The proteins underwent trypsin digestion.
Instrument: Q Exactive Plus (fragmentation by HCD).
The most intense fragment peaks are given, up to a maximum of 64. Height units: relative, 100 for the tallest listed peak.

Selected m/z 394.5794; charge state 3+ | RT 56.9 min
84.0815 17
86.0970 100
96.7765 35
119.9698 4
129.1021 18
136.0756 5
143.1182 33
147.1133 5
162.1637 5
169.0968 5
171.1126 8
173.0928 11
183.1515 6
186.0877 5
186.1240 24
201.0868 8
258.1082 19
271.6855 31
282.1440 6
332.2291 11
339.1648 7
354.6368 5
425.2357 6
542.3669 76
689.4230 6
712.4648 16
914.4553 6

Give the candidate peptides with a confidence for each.
VAEGLGLPIK[+57.0215]K
Certainty: 90%

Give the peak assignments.
| m/z | ion |
|---|---|
| 147.1133 | y1+ |
| 332.2291 | y2+ |
| 542.3669 | y4+ |
| 271.6855 | y4++ |
| 712.4648 | y6+ |
| 171.1126 | b2+ |
| 129.1021 | y1-H2O+ |
| 282.1440 | b3-H2O+ |
| 339.1648 | b4-H2O+ |
| 143.1182 | a2+ |
| 173.0928 | int(AE-CO) |
| 201.0868 | int(AE) |
| 258.1082 | int(AEG) |
| 84.0815 | imm K-NH3 |
| 86.0970 | imm L/I |

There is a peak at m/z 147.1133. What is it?
At m/z 147.1133 the ion is y1+, which denotes the last residue (K), charge 1+.

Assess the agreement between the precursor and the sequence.
Expected m/z 394.5799; deviation -1.3 ppm.